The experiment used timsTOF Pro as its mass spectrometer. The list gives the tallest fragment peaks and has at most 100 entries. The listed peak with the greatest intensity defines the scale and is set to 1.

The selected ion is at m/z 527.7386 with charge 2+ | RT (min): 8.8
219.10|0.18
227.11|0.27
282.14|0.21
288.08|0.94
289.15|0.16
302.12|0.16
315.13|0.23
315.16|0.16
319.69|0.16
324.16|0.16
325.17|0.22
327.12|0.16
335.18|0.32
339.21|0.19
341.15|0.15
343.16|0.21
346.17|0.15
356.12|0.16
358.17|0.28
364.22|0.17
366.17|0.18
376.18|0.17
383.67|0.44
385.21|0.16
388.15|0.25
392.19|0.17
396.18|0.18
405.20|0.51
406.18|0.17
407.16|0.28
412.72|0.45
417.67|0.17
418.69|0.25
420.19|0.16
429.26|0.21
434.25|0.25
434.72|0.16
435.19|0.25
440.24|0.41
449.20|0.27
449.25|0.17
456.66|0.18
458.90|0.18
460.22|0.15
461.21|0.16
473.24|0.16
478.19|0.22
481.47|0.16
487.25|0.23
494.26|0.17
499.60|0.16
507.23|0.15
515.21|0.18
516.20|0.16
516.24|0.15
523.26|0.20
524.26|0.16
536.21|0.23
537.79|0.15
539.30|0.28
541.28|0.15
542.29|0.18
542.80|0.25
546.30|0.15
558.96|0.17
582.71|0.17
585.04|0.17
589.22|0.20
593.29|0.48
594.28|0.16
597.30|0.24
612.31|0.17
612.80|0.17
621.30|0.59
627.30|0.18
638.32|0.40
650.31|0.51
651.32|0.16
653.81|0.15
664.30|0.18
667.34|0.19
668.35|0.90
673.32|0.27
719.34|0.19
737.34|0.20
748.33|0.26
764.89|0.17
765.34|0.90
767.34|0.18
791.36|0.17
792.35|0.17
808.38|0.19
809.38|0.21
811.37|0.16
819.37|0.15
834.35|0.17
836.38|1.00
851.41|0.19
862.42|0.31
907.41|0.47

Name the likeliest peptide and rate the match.
- TKEYAGDAAE, probability 98%

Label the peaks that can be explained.
ion	m/z
y2	219.10
b5	593.29
b6	650.31
b7	765.34
b8	836.38
b8^2	418.69
b9	907.41
y6-18	515.21
a7	737.34
a8	808.38

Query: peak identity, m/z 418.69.
mz=418.69; ion=b8^2; description=the first 8 residues (TKEYAGDA), charge 2+

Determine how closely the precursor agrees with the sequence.
Theory gives m/z 527.7380; the error is then +1.1 ppm.